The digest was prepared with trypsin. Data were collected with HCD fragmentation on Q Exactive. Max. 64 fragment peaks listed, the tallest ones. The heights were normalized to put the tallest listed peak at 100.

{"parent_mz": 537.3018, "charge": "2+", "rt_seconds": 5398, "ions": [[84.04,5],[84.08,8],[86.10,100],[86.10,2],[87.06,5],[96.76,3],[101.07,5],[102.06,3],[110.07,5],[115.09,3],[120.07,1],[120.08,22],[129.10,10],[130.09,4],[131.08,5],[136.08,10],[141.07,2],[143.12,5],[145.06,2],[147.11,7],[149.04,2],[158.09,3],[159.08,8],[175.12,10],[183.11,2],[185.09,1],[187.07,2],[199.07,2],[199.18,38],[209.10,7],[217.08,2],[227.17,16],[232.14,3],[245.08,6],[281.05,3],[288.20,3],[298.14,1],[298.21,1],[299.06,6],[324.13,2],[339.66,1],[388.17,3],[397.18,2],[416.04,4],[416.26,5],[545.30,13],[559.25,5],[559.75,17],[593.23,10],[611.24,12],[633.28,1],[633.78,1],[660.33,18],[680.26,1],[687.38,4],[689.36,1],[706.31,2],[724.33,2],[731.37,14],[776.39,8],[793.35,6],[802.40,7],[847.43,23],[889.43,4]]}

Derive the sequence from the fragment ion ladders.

At charge 2+, a precursor m/z of 537.3018 gives a neutral mass of 1072.589 Da.

The y series is read from the C-terminus and starts from water plus a proton (19.018):
y1 175.12: +156.10 = R
y2 232.14: +57.02 = G
y(n) 689.36: +457.22 = a stretch that the mass alone does not identify
y(n) 776.39: +87.03 = S
y(n) 847.43: +71.04 = A
Remainder from the last y ion to MH+: 226.17 = a gap consistent with L/I + L/I

b fragments, read from the N-terminus, starting with one proton (1.007):
b2 227.17: +226.16 = a gap consistent with L/I + L/I
b3 298.21: +71.04 = A

The steps fix <226.16>AS<457.22>GR, where a mass stands for residues that they leave open.

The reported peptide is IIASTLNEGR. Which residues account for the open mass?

- II: calculated 226.168, observed 226.16
- TLNE: calculated 457.217, observed 457.22
Total: 1072.588 Da calculated, 1072.589 Da from the precursor.

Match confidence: very high
Labelled peaks:
  84.04 imm(E-H2O)
  86.10 imm(L/I)
  87.06 imm(N)
  102.06 imm(E)
  131.08 int. AS-CO
  141.07 int. AS-H2O
  158.09 y1-NH3
  159.08 int. AS
  175.12 y1
  187.07 int. EG
  199.18 a2
  227.17 b2
  232.14 y2
  298.21 b3
  689.36 y6
  776.39 y7
  847.43 y8